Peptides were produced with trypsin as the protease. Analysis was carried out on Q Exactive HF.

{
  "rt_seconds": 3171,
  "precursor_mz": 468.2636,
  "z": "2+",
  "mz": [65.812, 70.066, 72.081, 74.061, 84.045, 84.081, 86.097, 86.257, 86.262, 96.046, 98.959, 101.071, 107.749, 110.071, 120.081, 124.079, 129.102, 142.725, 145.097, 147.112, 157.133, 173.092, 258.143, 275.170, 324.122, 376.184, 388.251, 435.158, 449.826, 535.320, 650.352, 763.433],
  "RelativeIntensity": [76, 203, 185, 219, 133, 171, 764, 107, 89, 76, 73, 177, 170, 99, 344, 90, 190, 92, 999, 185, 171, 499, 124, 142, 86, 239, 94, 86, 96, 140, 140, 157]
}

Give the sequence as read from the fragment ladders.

The neutral mass calculated from the precursor m/z 468.2636 and charge 2+ is 934.513 Da.

In the y series, reading runs from the C-terminus and begins at water plus a proton (19.018):
y1 147.112: +128.094 = K
y2 275.170: +128.058 = Q
y3 388.251: +113.081 = L/I
y4 535.320: +147.069 = F
y5 650.352: +115.032 = D
y6 763.433: +113.081 = L/I
MH+ minus the last y ion: 172.09 = a gap that fits A + T (order open)

Reading, N- to C-terminus: <gap 172.09>LDFLQK (unresolved stretches are given as masses). L = Leu or Ile.

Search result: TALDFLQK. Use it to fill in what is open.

The gap of 172.09 is TA, calculated 172.085.
Whole peptide: calculated 934.512 Da, measured 934.513.

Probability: 99%
Fragment ions:
145.097 → a2+
86.097 → imm. L/I
173.092 → b2+
120.081 → imm. F
376.184 → internal LDF
74.061 → a1+
129.102 → y1-H2O+
147.112 → y1+
101.071 → imm. Q
84.081 → imm. K-NH3
763.433 → y6+
275.170 → y2+
650.352 → y5+
535.320 → y4+
84.045 → imm. Q-NH3
258.143 → y2-NH3+
388.251 → y3+